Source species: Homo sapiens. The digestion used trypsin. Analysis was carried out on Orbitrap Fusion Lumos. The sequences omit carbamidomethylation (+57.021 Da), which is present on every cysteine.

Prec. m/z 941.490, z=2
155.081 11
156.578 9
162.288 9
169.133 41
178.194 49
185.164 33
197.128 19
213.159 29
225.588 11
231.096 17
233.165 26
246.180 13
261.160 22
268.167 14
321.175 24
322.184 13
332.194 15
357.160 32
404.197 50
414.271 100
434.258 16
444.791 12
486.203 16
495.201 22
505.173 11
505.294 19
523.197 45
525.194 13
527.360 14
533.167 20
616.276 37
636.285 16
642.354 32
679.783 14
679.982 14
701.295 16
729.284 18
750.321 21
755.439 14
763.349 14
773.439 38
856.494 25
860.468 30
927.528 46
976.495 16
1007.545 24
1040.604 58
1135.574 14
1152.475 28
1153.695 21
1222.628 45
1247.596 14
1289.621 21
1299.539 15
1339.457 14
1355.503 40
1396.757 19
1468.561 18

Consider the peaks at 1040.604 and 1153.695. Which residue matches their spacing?
Observed 113.091, residue mass 113.084, matched to leucine or isoleucine (L/I).

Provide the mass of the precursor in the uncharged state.
Take the m/z, subtract 1.00728, multiply what remains by 2, and you get 1880.965 Da.

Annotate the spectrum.
321.175 (y(3)+ +SSK), 434.258 (y(4)+ +I), 505.294 (y(5)+ +A), 642.354 (y(6)+ +H), 755.439 (y(7)+ +L), 856.494 (y(8)+ +T), 927.528 (y(9)+ +A), 1040.604 (y(10)+ +L), 1153.695 (y(11)+ +I), 1396.757 (y(13)+ +NE), 197.128 (b(2)+ +PV), 357.160 (b(3)+ +C), 486.203 (b(4)+ +E), 729.284 (b(6)+ +NE), 1222.628 (b(11)-H2O+), 169.133 (a(2)+), 701.295 (a(6)+), 322.184 (int LHA), 533.167 (int CENE)

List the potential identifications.
PVCENEILATLHAISSK 99%

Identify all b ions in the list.
b2, b3, b4 and b6.

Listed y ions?
y3, y4, y5, y6, y7, y8, y9, y10, y11 and y13.